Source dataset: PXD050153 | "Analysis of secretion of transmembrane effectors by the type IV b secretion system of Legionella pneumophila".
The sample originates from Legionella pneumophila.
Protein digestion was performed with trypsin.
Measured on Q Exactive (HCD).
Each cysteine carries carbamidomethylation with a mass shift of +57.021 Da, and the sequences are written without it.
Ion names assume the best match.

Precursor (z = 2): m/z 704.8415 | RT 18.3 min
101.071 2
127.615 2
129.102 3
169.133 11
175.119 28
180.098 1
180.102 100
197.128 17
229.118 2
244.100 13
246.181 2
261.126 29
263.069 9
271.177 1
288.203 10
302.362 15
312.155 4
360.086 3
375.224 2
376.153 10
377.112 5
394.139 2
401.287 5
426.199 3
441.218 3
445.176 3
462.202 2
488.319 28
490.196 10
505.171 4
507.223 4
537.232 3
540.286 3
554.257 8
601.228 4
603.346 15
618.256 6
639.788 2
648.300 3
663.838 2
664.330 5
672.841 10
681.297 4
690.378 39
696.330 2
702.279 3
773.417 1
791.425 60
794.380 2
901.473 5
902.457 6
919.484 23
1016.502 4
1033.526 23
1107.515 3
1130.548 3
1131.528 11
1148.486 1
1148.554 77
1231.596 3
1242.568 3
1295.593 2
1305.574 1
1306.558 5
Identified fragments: y1 (175.119) | y2 (288.203) | y3 (401.287) | y4 (488.319) | y5 (603.346) | y6 (690.378) | y7 (791.425) | y8 (919.484) | y9 (1033.526) | y10 (1148.554) | y11 (1295.593) | y11++ (648.300) | b2 (261.126) | b3 (376.153) | b4 (490.196) | b5 (618.256) | y2-NH3 (271.177) | y7-H2O (773.417) | y8-H2O (901.473) | y8-NH3 (902.457) | y9-NH3 (1016.502) | y10-H2O (1130.548) | y10-NH3 (1131.528) | y11-CH4SO (1231.596) | y11-NH3++ (639.788) | b2-CH4SO (197.128) | b3-CH4SO (312.155) | b4-CH4SO (426.199) | b5-CH4SO (554.257) | b5-NH3 (601.228) | b6-NH3 (702.279) | a4 (462.202) | prec-CH4SO++ (672.841) | prec-NH3++ (696.330) | internal M(+15.99)D (263.069) | internal M(+15.99)DN (377.112) | internal M(+15.99)DNQ (505.171) | imm Q (101.071)
Peptide matches:
  LM(+15.99)DNQTSDSLIR: 99%
Formula: C56H97N17O23S; Theoretical neutral mass: 1407.6664 Da; Precursor error: +1.5 ppm; Explained intensity: 70%; Bonds covered: 11 of 11; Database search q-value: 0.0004; Residues whose order the peaks leave open: none